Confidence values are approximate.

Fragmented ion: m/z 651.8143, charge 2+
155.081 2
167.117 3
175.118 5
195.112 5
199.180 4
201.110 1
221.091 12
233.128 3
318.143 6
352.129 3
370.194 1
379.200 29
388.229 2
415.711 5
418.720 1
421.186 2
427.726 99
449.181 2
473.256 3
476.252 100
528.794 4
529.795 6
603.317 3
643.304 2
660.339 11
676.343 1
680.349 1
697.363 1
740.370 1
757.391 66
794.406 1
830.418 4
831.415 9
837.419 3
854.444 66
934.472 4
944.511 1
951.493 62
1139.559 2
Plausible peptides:
- YGMPPPGSQVNR (0.99)
Mass error: -3.5 ppm | Backbone bonds with an ion: 9 of 11 | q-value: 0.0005 | Cleavage: one end was not made by the enzyme | Stretches of unproven order: S8-Q9, V10-N11
Peaks accounted for: int. PG (155.081), int. PP-CO (167.117), y1 (175.118), int. PP (195.112), b2 (221.091), b3 (352.129), y7-H2O^2+ (370.194), y7^2+ (379.200), y3 (388.229), y8-H2O^2+ (418.720), a4 (421.186), y8^2+ (427.726), b4 (449.181), y9^2+ (476.252), y5 (603.317), p-NH3^2+ (643.304), y6 (660.339), y7-NH3 (740.370), y7 (757.391), y8-NH3 (837.419), y8 (854.444), y9-NH3 (934.472), y9 (951.493), y11 (1139.559)

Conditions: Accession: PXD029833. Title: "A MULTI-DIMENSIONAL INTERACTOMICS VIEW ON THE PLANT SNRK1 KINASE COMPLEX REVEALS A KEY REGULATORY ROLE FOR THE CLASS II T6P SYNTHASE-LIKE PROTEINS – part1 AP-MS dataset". The biological source of the sample is Arabidopsis thaliana. Proteins were digested with trypsin.